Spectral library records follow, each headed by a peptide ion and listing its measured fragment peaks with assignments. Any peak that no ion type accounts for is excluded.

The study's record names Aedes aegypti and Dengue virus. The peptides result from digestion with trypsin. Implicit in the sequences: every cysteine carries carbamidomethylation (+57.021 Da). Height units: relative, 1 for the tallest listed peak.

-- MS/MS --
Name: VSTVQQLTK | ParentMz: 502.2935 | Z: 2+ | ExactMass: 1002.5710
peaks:
72.081 <1.000> (imm(V)); 74.060 <0.103> (imm(T)); 84.045 <0.056> (imm(Q-NH3));
86.097 <0.810> (imm(L/I)); 101.071 <0.053> (imm(Q)); 129.102 <0.098> (y1-H2O);
130.086 <0.029> (y1-NH3); 147.112 <0.170> (y1); 159.112 <0.201> (a2);
169.097 <0.031> (b2-H2O); 173.128 <0.130> (int(TV-CO)); 187.107 <0.121> (b2);
201.123 <0.030> (int(TV)); 215.139 <0.032> (int(LT)); 248.159 <0.055> (y2);
270.143 <0.114> (b3-H2O); 489.300 <0.041> (y4); 599.346 <0.044> (y5-H2O);
600.333 <0.108> (y5-NH3); 617.356 <0.222> (y5); 716.429 <0.105> (y6);
817.470 <0.126> (y7); 904.504 <0.132> (y8)
Probability correct: 0.99

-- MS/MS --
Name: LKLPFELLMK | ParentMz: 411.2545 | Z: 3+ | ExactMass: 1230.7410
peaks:
86.097 <0.902> (imm(L/I)); 101.107 <0.033> (imm(K)); 102.055 <0.218> (imm(E));
104.053 <0.110> (imm(M)); 120.080 <1.000> (imm(F)); 129.102 <0.838> (y1-H2O);
130.086 <0.217> (y1-NH3); 147.112 <0.446> (y1); 169.133 <0.079> (b3-H2O^2+);
183.148 <0.037> (int(LP-CO)); 199.179 <0.109> (int(LL-CO)); 211.143 <0.060> (int(LP));
215.139 <0.045> (int(EL-CO)); 217.134 <0.201> (int(PF-CO)); 224.174 <0.050> (b2-H2O);
227.174 <0.131> (int(LL)); 242.185 <0.149> (b2); 243.133 <0.115> (int(EL));
245.128 <0.116> (int(PF)); 260.141 <0.082> (y2-H2O); 277.117 <0.038> (int(FE));
278.152 <0.500> (y2); 337.258 <0.119> (b3-H2O); 338.205 <0.064> (int(ELL-H2O));
339.239 <0.055> (int(KLP)); 355.269 <0.145> (b3); 356.216 <0.074> (int(ELL));
358.211 <0.043> (int(LPF)); 374.168 <0.128> (int(PFE)); 390.201 <0.035> (int(FEL));
391.236 <0.308> (y3); 439.242 <0.060> (y7^2+); 452.320 <0.075> (b4);
486.305 <0.049> (y4-H2O); 487.249 <0.137> (int(LPFE)); 504.319 <0.239> (y4);
599.389 <0.053> (b5); 615.346 <0.150> (y5-H2O); 633.360 <0.168> (y5);
728.426 <0.047> (b6); 780.428 <0.063> (y6); 877.479 <0.140> (y7)
Probability correct: 0.99